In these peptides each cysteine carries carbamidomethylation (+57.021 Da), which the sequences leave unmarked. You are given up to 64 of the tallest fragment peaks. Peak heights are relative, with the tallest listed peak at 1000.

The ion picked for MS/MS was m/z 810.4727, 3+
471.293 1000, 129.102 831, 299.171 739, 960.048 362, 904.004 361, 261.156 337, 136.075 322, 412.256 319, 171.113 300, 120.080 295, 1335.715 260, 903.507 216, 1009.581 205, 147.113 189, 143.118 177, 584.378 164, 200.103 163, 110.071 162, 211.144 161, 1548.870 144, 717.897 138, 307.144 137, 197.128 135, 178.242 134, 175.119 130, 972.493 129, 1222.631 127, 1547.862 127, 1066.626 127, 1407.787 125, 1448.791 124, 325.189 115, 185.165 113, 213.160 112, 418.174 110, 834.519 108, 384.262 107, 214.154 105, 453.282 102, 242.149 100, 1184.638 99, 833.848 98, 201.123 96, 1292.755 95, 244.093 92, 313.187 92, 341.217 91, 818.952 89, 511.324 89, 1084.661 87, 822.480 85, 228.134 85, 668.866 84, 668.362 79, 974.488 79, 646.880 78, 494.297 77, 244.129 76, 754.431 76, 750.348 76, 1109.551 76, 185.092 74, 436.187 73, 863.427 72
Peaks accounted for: {"y1+": 147.113, "y2+": 261.156, "y4+": 471.293, "y5+": 584.378, "y7+": 834.519, "y9+": 1084.661, "y11+": 1292.755, "y11++": 646.880, "y12+": 1407.787, "y16++": 903.507, "y17++": 960.048, "y18++": 1009.581, "b2+": 171.113, "b3+": 299.171, "b4+": 412.256, "b5+": 511.324, "y1-H2O+": 129.102, "y2-NH3+": 244.129, "y4-H2O+": 453.282, "b5-NH3+": 494.297, "a2+": 143.118, "a4+": 384.262, "internal-IV-CO": 185.165, "internal-AQ": 200.103, "internal-LP": 211.144, "internal-IV": 213.160, "internal-QI-CO": 214.154, "internal-IN": 228.134, "internal-QI": 242.149, "internal-AQI": 313.187, "internal-PIN": 325.189, "internal-QIV": 341.217, "imm. H": 110.071, "y16++ iso1": 904.004}
Leading candidate: VAQIVLGLEVDHAHIHLLPINK
Confidence: high
Modified residues: none | Theoretical neutral mass: 2428.3954 Da | Precursor error: +0.3 ppm | Cleavages seen: 13 of 21 | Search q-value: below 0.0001 | Order not shown by the fragments: V1-A2, G7-V10, H12-A13, H14-I15, H16-L17, P19-I20

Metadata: The specimen is from Prevotella intermedia ATCC 25611 = DSM 20706. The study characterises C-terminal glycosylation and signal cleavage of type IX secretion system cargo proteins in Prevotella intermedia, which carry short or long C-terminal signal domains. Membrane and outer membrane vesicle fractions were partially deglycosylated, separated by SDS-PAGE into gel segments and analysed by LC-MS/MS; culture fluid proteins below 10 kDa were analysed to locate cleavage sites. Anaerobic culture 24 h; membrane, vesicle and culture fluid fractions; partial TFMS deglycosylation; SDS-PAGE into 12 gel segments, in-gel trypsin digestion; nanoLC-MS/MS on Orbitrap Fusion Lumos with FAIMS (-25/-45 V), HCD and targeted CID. Sample details: strain: ATCC 25611; medium: brain-heart infusion and tryptic soy broth with hemin, vitamin K and cysteine; time: 24 h growth. The peptides result from digestion with trypsin. Acquisition instrument: Orbitrap Fusion Lumos.